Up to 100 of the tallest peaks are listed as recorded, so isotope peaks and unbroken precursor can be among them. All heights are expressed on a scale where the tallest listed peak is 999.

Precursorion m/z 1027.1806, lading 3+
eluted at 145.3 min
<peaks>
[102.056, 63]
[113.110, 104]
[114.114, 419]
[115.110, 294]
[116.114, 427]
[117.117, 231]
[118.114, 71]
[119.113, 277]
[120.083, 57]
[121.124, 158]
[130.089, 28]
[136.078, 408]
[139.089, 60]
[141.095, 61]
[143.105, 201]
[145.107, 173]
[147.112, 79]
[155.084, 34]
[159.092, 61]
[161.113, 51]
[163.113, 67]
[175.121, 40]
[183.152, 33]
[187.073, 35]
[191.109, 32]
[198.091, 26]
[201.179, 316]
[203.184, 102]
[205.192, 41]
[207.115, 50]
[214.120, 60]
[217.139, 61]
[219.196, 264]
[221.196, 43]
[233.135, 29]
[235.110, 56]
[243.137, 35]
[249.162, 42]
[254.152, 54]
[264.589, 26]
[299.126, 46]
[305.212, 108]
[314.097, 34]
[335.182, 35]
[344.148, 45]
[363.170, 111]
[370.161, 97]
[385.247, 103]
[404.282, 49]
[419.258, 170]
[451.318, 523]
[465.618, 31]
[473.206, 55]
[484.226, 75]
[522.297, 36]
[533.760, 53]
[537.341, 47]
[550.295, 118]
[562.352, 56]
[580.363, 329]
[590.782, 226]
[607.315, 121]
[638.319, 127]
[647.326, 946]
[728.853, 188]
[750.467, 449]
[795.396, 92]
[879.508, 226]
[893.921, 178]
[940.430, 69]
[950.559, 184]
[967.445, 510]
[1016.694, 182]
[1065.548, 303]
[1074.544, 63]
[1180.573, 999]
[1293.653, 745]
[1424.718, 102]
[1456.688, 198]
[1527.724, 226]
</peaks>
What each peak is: 102.056 imm(E) | 113.110 reporter | 114.114 reporter | 115.110 reporter | 116.114 reporter | 117.117 reporter | 118.114 reporter | 119.113 reporter | 136.078 imm(Y) | 187.073 internal-DA | 214.120 internal-VN | 305.212 intact tag | 419.258 b1 | 451.318 y1 | 522.297 a2 | 550.295 b2 | 562.352 y2-H2O | 580.363 y2 | 607.315 b3 | 750.467 y4 | 795.396 b5 | 879.508 y5 | 950.559 y6 | 967.445 b7 | 1180.573 b9 | 1293.653 b10 | 1424.718 y10 | 1456.688 b11 | 1527.724 b12
Candidate peptides:
1) [+304.2054]-NMGSTGDVNLYAQMIDDAEGLEK[+304.2054]	very high, 99%
Mods: an iTRAQ 8-plex tag on the N-terminus and an iTRAQ 8-plex tag on K23 | Chemical formula: C116[13C]14H211N33[15N]2O46S2 | Backbone bonds with an ion: 15 of 22 | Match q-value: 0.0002 | Protein: Importin subunit alpha (Lalb_Chr02g0147941, A0A6A4QX36)

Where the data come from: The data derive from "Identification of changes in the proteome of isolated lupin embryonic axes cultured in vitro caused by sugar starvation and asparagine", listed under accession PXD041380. Species in the dataset: Lupinus albus and Lupinus mutabilis. Recorded for this sample: material: embryonic axes; time: 96 h in vitro culture; medium: Heller medium. The digest was prepared with trypsin. The instrument in this experiment was Q Exactive.